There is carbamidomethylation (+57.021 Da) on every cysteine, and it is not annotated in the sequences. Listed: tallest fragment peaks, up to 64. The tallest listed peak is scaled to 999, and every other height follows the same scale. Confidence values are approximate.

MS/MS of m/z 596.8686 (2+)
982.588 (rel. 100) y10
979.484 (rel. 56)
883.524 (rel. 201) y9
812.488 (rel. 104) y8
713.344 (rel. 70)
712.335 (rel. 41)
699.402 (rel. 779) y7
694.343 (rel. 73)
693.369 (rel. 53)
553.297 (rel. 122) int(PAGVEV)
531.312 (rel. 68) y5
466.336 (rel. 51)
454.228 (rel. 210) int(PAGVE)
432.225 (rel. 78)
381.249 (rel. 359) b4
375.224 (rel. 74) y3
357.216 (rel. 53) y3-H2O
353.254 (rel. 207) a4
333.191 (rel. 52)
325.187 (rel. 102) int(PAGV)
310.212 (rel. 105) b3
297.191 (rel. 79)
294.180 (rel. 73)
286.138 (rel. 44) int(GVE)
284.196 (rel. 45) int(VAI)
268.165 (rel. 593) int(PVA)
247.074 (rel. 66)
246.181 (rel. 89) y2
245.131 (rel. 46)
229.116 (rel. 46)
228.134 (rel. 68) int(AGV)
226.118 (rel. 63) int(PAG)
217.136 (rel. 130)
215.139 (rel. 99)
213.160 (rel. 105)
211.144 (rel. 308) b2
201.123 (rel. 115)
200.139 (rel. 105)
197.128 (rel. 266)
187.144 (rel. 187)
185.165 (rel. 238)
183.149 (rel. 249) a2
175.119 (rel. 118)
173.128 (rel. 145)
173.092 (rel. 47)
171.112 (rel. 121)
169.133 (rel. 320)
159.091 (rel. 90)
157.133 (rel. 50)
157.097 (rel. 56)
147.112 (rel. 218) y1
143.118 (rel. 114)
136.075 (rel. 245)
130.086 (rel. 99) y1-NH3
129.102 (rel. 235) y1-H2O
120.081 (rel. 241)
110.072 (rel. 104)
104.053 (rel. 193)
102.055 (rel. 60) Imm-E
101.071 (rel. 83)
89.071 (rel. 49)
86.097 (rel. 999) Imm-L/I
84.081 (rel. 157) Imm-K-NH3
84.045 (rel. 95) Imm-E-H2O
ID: LPVAIPAGVEVK
Probability correct: 99%
Mods: none
Chemical formula: C56H97N13O15
Theoretical neutral mass: 1191.7227 Da
Mass error: -0.1 ppm
Bond coverage: 8 of 11
Neutral mass: 1191.723 Da

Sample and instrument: Sample conditions: organism: human gut metagenome; material: feces. Proteins were proteolysed with trypsin. Mass spectrometer used: Q Exactive HF.